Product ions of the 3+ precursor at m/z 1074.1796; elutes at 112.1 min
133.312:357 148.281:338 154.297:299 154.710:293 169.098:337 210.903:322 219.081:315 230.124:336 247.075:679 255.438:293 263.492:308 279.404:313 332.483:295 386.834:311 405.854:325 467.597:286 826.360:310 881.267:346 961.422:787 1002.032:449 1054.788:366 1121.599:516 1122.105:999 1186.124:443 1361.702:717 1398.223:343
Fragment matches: 1361.702 y11, 1002.032 y17 2+, 1121.599 y20 2+ +PAA, 1186.124 y21 2+ +E, 247.075 b2 +DM, 219.081 a2, 1122.105 y20 2+ isotope
Suggested sequence: DMMDATNAEPAAPIGFNLPEEFQERVKIS (60%) / something else (40%)
Observed mass: 3219.517 Da

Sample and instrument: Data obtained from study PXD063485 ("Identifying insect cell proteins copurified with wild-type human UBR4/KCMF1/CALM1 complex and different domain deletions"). Sample species: Trichoplusia ni. The sample: strain: High Five cells; material: purified recombinant human UBR4/KCMF1/CALM1 complex with copurified insect proteins; extract: HisTrap affinity and size-exclusion purification. Enzyme: Asp-N. The spectra come from Orbitrap Exploris 480, and fragmentation was by HCD.